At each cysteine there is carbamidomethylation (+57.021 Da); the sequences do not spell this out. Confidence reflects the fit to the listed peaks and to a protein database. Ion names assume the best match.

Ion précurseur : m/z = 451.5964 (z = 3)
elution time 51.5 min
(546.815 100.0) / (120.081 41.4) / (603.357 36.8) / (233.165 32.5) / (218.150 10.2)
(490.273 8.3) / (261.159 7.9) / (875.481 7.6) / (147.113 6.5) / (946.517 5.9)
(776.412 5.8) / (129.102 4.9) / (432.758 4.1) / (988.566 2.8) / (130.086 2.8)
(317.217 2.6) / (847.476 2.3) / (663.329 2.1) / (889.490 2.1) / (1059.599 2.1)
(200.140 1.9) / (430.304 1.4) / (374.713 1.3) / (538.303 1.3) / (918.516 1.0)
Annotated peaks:
120.081	immonium F
129.102	y1-H2O
130.086	y1-NH3
147.113	y1
200.140	y2-H2O
218.150	y2
233.165	a2
261.159	b2
317.217	y3
430.304	y4
432.758	y7++
490.273	y8++
538.303	y9-NH3++
546.815	y9++
603.357	y10++
776.412	b6
Best candidate: FLLDRMFLVAK
Conf.: 99%
Also possible: nothing close
Modifications: none | Elemental formula: C65H105N15O14S | Calculated mass: 1351.7686 Da | Bonds covered: 9 of 10 | Observed mass: 1351.767 Da | Residues whose order the peaks leave open: R5-M6

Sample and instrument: Recorded for this sample: run type: standard. Method used for fragmentation: HCD. No biological sample was used; the peptides were synthesised.